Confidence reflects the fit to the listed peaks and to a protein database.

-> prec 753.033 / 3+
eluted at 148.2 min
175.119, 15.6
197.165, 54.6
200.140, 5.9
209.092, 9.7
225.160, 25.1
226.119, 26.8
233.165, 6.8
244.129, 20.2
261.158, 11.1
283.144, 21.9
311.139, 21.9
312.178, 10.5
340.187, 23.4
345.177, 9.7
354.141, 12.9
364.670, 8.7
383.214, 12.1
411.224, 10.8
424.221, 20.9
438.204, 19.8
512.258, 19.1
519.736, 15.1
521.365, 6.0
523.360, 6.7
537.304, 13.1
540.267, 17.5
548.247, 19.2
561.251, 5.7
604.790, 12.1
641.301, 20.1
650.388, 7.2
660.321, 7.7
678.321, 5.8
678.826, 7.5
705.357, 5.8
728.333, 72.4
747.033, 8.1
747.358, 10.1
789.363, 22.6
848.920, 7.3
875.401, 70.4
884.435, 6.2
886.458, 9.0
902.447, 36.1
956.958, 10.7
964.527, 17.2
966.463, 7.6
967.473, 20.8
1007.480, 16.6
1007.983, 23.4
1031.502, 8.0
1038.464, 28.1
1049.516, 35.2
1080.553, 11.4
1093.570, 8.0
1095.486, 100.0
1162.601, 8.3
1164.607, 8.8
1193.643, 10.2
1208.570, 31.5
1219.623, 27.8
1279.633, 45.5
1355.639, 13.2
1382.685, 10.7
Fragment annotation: {"y1": 175.119, "b2-18": 226.119, "int LF-28": 233.165, "b2": 244.129, "int LF": 261.158, "int YF-28": 283.144, "int YF": 311.139, "y2": 312.178, "b3": 345.177, "y6^2": 364.670, "y3": 383.214, "y7^2": 438.204, "y4": 512.258, "y8^2": 519.736, "y9^2": 548.247, "b5": 561.251, "y10^2": 604.790, "y5": 641.301, "b6": 660.321, "y11^2": 678.321, "y11^2+i": 678.826, "y6": 728.333, "parent-18^3": 747.033, "parent-17^3": 747.358, "b7": 789.363, "y14^2": 848.920, "y7": 875.401, "b8-18": 884.435, "b8": 902.447, "y16^2": 956.958, "y17^2": 1007.480, "y17^2+i": 1007.983, "b9-18": 1031.502, "y8": 1038.464, "b9": 1049.516, "y9": 1095.486, "b10": 1162.601, "y10": 1208.570, "b11": 1219.623, "y11": 1355.639, "b12": 1382.685}
Ranked matches:
* DKTSEVELFLGYFSEEAHR: confident
PTMs: none
Calculated monoisotopic mass: 2256.0699 Da
Intensity explained: 70%
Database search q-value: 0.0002
Precursor neutral mass: 2256.077 Da

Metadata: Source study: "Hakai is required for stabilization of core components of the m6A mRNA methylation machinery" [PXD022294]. Organism of origin: Drosophila melanogaster. The sample: strain: S2R+; material: cells; silac mix: Hakai knockdown (heavy) vs lacZ control knockdown (light), forward. Peptides were generated by digestion with trypsin. Acquisition details: instrument Q Exactive Plus, fragmentation HCD.